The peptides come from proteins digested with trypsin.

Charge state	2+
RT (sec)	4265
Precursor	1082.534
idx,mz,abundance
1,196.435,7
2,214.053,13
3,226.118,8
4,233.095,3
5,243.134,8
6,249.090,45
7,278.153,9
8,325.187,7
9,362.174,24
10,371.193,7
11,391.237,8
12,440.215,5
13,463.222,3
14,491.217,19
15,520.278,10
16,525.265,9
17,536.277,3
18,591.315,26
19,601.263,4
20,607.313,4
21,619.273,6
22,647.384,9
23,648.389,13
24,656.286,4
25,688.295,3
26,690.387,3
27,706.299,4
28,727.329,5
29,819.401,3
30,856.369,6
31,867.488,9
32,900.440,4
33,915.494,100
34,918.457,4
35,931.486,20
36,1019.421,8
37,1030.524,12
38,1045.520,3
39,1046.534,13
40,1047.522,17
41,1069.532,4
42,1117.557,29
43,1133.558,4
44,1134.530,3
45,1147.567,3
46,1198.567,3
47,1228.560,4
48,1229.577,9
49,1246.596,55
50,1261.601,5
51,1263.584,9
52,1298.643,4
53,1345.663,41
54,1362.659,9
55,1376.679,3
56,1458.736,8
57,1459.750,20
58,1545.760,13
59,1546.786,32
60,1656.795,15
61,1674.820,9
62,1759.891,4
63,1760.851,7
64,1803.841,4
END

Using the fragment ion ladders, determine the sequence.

From precursor m/z 1082.534 and charge 2+, the neutral mass comes to 2163.053 Da.

y ladder as read from the C-terminus, with water plus a proton (19.018) as the base:
y2 278.153: +259.135 = a gap that could be K + M
y3 391.237: +113.084 = L/I
y4 520.278: +129.041 = E
y5 591.315: +71.037 = A
y6 690.387: +99.072 = V
y8 915.494: +225.107 = a gap that could be P + Q
y9 1030.524: +115.030 = D
y10 1117.557: +87.033 = S
y11 1246.596: +129.039 = E
y12 1345.663: +99.067 = V
y13 1458.736: +113.073 = L/I
Last y ion to MH+: 705.32 = an open gap

b series, read from the N-terminus, starting from a proton (1.007):
b2 249.090: +248.083 = a gap that could be M(+15.99) + T
b3 362.174: +113.084 = L/I
b4 491.217: +129.043 = E
b5 619.273: +128.056 = Q
b6 706.299: +87.026 = S
b8 918.457: +212.158 = a gap that could be L/I + V
b10 1134.530: +216.073 = a gap that could be D + T, or E + S

From these steps alone: {248.083}LEQSLVESD{225.107}VAEL{259.135}. L = Leu or Ile.

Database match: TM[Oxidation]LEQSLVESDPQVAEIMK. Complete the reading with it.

TM[Oxidation] weighs 248.083, for the gap of 248.083.
PQ weighs 225.111, for the gap of 225.107.
MK weighs 259.135, for the gap of 259.135.
Calculated mass 2163.044 Da; observed 2163.053 Da.

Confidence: 99%
Ion assignments: 278.153: y2, 391.237: y3, 520.278: y4, 591.315: y5, 690.387: y6, 915.494: y8, 1030.524: y9, 1117.557: y10, 1246.596: y11, 1345.663: y12, 1458.736: y13, 249.090: b2, 362.174: b3, 491.217: b4, 619.273: b5, 706.299: b6, 918.457: b8, 1134.530: b10, 1229.577: y11-NH3, 1656.795: y15-NH3, 601.263: b5-H2O, 688.295: b6-H2O, 900.440: b8-H2O, 463.222: a4, 226.118: internal PQ, 243.134: internal LE, 325.187: internal PQV, 371.193: internal LEQ, 440.215: internal DPQV, 525.265: internal PQVAE